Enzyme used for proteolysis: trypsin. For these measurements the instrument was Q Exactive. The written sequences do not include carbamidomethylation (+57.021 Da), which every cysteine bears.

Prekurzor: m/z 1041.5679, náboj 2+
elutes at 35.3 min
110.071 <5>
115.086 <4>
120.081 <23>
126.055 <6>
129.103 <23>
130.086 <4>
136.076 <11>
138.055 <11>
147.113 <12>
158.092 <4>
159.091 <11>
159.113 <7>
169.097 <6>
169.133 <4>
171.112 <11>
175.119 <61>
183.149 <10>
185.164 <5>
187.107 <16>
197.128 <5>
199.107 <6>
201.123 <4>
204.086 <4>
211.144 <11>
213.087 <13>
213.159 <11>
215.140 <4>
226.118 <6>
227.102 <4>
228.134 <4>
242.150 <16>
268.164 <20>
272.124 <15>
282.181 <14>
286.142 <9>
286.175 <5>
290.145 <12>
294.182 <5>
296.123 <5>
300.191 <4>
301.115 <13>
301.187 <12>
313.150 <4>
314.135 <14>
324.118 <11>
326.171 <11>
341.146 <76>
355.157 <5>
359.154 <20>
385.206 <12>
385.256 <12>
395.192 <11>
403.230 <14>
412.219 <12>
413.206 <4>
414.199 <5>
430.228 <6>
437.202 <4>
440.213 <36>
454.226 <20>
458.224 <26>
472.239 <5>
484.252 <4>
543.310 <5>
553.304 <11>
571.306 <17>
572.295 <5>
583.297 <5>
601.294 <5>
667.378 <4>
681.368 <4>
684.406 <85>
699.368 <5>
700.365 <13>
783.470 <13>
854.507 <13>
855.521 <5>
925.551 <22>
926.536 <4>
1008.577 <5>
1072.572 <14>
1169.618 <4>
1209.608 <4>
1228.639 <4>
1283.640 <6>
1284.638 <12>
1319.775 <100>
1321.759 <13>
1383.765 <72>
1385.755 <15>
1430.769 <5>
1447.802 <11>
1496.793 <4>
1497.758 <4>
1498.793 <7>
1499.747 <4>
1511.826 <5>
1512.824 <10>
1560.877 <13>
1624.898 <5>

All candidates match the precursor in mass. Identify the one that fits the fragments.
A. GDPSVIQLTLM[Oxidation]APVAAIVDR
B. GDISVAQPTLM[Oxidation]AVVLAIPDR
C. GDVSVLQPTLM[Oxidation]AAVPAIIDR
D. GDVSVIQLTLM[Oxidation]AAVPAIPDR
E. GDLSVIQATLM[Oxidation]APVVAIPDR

The answer is C, GDVSVLQPTLM[Oxidation]AAVPAIIDR.

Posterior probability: 0.99
Assignments:
158.092 y1-NH3
159.113 internal VS-CO
169.097 internal PA
169.133 internal VP-CO
171.112 internal AV
175.119 y1
185.164 internal VL-CO
187.107 internal VS
197.128 internal VP
199.107 internal PT
213.159 internal VL
215.140 internal TL
226.118 internal QP
242.150 internal LQ
268.164 internal AVP
272.124 b3
282.181 internal PAI
286.175 internal VSV
290.145 y2
300.191 internal SVL
341.146 b4-H2O
359.154 b4
403.230 y3
430.228 a5
440.213 b5-H2O
458.224 b5
543.310 a6
553.304 b6-H2O
571.306 b6
667.378 y6-NH3
681.368 b7-H2O
684.406 y6
699.368 b7
783.470 y7
854.507 y8
925.551 y9
1008.577 y10-CH4SO
1072.572 y10
1228.639 b12
1319.775 y13-CH4SO
1383.765 y13
1511.826 y14
1512.824 y14 13C
1624.898 y15